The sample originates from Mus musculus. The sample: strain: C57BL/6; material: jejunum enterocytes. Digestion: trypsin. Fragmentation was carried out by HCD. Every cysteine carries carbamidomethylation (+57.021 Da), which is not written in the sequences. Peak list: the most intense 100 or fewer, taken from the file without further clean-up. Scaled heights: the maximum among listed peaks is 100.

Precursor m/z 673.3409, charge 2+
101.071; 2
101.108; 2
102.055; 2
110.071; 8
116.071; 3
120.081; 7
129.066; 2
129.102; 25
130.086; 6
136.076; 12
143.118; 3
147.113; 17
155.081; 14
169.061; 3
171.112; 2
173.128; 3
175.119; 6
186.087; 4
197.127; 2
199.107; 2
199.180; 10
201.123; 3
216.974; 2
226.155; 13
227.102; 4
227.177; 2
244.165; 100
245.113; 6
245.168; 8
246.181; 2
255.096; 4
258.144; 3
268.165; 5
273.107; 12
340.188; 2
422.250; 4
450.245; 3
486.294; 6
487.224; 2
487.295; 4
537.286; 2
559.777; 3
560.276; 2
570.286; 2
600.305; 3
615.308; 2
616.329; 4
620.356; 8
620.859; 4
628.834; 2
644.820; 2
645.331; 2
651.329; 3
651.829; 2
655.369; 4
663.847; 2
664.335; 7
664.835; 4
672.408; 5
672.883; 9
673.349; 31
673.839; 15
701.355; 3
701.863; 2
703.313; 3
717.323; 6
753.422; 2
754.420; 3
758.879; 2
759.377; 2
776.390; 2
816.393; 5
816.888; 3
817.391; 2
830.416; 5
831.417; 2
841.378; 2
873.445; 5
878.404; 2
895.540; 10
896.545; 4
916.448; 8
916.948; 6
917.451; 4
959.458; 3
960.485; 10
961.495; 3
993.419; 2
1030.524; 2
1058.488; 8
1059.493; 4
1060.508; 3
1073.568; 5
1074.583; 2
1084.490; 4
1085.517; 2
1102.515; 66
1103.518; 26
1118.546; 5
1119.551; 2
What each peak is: 147.113 y1 | 244.165 y2 | 570.286 y5 | 960.485 y8 | 1073.568 y9 | 537.286 y9(2+) | 273.107 b2 | 776.390 b6 | 873.445 b7 | 1102.515 b9 | 129.102 y1-H2O | 130.086 y1-NH3 | 226.155 y2-H2O | 255.096 b2-H2O | 1084.490 b9-H2O | 116.071 a1 | 245.113 a2 | 664.335 precursor-H2O(2+) | 173.128 int. IS-CO | 201.123 int. IS | 101.108 immonium K | 102.055 immonium E | 120.081 immonium F | 245.168 y2 iso1 | 664.835 precursor-H2O(2+) iso1 | 961.495 y8 iso1 | 1103.518 b9 iso1
Interpretation: [Acetyl]-TEISFRPNDPK 85%; alternatively anything else 15%
Modifications: acetylation on the N-terminus | Theoretical neutral mass: 1344.6674 Da | Error: -0.1 ppm | Bond coverage: 6 of 10 | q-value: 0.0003 | Source protein: Sodium/potassium-transporting ATPase subunit beta-1 (Atp1b1, P14094) | Protein's organism: Mus musculus | Order not fixed by the main ion series: T1-E2, S4-R6, N8-D9